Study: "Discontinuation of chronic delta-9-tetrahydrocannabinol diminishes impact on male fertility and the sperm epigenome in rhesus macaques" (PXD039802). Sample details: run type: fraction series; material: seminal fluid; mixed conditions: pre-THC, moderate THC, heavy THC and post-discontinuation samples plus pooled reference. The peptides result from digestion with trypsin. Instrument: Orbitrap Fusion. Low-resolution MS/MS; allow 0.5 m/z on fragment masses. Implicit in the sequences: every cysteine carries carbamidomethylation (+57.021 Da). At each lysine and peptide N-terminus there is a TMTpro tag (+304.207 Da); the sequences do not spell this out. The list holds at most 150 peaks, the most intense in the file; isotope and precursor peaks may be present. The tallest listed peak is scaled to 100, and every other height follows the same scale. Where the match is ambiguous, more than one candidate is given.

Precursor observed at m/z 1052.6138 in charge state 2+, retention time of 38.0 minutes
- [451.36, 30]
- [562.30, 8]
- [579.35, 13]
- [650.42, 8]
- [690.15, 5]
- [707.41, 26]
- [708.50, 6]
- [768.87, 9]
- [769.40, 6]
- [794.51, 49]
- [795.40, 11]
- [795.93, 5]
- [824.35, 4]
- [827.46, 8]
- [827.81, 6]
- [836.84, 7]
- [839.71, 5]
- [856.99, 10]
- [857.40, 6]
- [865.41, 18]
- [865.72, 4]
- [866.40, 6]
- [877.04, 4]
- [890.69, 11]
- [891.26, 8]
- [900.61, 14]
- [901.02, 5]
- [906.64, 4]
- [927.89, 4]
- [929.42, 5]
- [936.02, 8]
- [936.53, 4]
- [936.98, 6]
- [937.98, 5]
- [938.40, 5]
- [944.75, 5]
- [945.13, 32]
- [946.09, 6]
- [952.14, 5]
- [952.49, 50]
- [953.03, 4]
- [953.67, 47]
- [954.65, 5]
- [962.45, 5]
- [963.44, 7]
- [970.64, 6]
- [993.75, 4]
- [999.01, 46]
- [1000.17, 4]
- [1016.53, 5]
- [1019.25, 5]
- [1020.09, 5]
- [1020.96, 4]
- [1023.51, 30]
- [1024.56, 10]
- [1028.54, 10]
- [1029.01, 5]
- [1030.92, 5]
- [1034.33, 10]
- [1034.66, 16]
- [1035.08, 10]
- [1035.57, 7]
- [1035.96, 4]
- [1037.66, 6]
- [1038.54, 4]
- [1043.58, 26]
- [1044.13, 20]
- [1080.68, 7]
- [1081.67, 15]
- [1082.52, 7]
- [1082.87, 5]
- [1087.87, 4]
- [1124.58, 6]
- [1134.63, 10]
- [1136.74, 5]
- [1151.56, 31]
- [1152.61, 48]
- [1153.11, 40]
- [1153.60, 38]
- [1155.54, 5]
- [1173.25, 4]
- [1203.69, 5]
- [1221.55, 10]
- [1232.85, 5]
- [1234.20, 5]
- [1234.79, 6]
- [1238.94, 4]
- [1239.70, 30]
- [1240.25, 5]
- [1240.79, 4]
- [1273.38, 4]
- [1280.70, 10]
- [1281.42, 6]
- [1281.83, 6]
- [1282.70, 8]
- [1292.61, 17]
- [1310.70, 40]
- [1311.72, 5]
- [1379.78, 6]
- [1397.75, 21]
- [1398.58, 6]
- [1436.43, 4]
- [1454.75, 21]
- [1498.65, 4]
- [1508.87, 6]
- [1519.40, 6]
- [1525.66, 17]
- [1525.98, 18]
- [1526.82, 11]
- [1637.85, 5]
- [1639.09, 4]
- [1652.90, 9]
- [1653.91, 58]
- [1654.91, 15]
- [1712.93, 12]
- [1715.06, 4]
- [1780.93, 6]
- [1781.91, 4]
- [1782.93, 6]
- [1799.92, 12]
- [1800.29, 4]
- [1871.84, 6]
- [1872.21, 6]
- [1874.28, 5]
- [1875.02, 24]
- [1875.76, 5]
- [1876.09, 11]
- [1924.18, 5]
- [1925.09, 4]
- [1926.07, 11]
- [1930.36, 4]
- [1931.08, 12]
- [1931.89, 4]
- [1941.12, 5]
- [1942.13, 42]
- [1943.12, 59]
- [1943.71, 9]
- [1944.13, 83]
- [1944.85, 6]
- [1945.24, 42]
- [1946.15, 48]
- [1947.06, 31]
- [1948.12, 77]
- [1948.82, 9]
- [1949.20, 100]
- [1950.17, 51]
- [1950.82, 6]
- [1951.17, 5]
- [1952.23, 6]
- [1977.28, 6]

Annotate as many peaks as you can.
{"451.36": "y1 +K", "579.35": "y2 +Q", "650.42": "y3 +A", "707.41": "y4 +G", "794.51": "y5 +S", "865.41": "y6 +A", "952.49": "y7 +S", "1023.51": "y8 +A", "1151.56": "y9 +Q", "1280.70": "y10 +E", "1712.93": "y11 +K", "856.99": "y11^2+", "1081.67": "b4", "1152.61": "b5 +A", "1239.70": "b6 +S", "1310.70": "b7 +A", "1397.75": "b8 +S", "1454.75": "b9 +G", "1653.91": "b11 +AQ", "827.46": "b11^2+", "562.30": "y2-NH3", "936.53": "b3-NH3", "1379.78": "b8-H2O", "1508.87": "b10-NH3", "1124.58": "a5", "1282.70": "a7", "1134.63": "b5-H2O or y9-NH3", "1043.58": "p-H2O^2+", "708.50": "y4 isotope", "795.40": "y5 isotope", "1024.56": "y8 isotope", "1082.52": "b4 isotope", "1311.72": "b7 isotope", "1398.58": "b8 isotope", "1654.91": "b11 isotope"}

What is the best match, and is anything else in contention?
SKEQASASGAQK, firm

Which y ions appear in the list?
y1, y2, y3, y4, y5, y6, y7, y8, y9, y10 and y11.

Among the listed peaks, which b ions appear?
b4, b5, b6, b7, b8, b9 and b11.